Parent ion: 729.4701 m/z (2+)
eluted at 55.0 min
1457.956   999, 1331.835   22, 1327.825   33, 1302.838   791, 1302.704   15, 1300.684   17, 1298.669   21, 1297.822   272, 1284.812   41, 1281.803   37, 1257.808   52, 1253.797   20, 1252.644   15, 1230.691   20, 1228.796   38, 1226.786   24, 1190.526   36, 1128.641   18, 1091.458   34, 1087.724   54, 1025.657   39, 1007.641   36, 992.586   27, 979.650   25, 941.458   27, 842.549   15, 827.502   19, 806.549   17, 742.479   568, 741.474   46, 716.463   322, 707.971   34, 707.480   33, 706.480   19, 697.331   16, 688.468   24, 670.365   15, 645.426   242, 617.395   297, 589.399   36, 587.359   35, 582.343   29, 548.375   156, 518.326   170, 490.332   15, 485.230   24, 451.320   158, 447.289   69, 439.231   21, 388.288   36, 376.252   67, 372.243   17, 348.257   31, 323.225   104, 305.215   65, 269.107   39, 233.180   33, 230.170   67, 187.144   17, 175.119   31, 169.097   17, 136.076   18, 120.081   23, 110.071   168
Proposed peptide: [TMTpro]-AAAVVPPPK[TMTpro] (prob. 0.99)
PTMs: a TMTpro tag on the N-terminus and a TMTpro tag on K9 | Calculated mass: 1456.9263 Da | Mass error: -0.4 ppm | Cleavages seen: 8 of 8 | Observed mass: 1456.926 Da | Order not shown by the fragments: none
Peak identities: {"intact tag": 305.215, "a1": 348.257, "b1": 376.252, "b2": 447.289, "y1": 451.320, "a3": 490.332, "b3": 518.326, "y2": 548.375, "a4": 589.399, "b4": 617.395, "y3": 645.426, "a5": 688.468, "b5": 716.463, "y4": 742.479}

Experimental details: In terms of species, the sample is from Rattus norvegicus. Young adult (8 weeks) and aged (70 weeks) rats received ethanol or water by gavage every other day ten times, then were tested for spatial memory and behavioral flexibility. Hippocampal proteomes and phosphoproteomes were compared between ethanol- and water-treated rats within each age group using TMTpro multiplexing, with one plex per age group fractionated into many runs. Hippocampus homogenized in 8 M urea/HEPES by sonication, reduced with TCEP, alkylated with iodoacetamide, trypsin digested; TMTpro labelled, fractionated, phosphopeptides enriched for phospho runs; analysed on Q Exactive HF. Sample conditions: material: hippocampus; time: young adult (8 weeks old at start); tmt mix: ethanol gavage and water gavage rats; fraction: 11. Digest: trypsin. Acquisition was done on Q Exactive HF.